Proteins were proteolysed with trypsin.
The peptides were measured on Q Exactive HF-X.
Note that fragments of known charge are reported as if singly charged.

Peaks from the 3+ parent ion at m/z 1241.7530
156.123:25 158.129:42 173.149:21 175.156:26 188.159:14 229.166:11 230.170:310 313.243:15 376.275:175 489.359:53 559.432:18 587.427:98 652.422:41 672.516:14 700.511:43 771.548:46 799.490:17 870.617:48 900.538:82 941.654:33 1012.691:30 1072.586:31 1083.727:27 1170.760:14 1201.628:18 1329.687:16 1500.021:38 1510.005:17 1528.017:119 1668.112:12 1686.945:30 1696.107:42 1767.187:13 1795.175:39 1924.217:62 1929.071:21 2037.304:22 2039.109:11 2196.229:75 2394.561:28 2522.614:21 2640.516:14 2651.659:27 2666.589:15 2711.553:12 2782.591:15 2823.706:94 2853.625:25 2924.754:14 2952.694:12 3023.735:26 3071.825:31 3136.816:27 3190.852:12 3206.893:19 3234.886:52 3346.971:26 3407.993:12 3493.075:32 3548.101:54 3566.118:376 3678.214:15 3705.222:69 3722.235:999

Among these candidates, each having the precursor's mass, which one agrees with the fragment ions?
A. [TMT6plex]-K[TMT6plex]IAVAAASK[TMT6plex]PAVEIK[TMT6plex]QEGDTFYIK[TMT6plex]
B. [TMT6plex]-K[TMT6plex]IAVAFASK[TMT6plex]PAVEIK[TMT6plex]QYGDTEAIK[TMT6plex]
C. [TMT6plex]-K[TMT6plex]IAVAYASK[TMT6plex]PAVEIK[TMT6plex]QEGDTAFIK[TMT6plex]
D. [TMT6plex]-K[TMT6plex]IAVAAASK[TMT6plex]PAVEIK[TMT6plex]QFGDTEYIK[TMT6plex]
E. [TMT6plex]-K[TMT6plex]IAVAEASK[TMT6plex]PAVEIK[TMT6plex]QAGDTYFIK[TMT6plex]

A, that is, [TMT6plex]-K[TMT6plex]IAVAAASK[TMT6plex]PAVEIK[TMT6plex]QEGDTFYIK[TMT6plex]. The b and y ions that match come to 38 for A, 13 for B, 13 for C, 32 for D and 19 for E.

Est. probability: 99%
Peaks accounted for: {"tag ion": 230.170, "y1": 376.275, "b9": 1528.017, "b1": 587.427, "b19": 2823.706, "y5": 900.538, "y15": 2196.229, "b13": 1924.217, "y2": 489.359, "b22": 3234.886, "b4": 870.617, "b3": 771.548, "b2": 700.511, "b11": 1696.107, "y3": 652.422, "b12": 1795.175, "a9": 1500.021, "b5": 941.654, "y7": 1072.586, "b21": 3071.825, "y10": 1686.945, "b6": 1012.691, "b15": 2394.561, "b7": 1083.727, "y23": 3136.816, "b17": 2651.659, "y22": 3023.735, "y20": 2853.625, "b14": 2037.304, "y12": 1929.071, "b16": 2522.614, "a22": 3206.893, "a1": 559.432, "y8": 1201.628, "y4": 799.490, "b9-H2O": 1510.005, "y9": 1329.687, "y19": 2782.591, "b8": 1170.760, "y17": 2640.516, "b20": 2924.754, "a2": 672.516, "a12": 1767.187, "y18": 2711.553, "y21": 2952.694, "a11": 1668.112}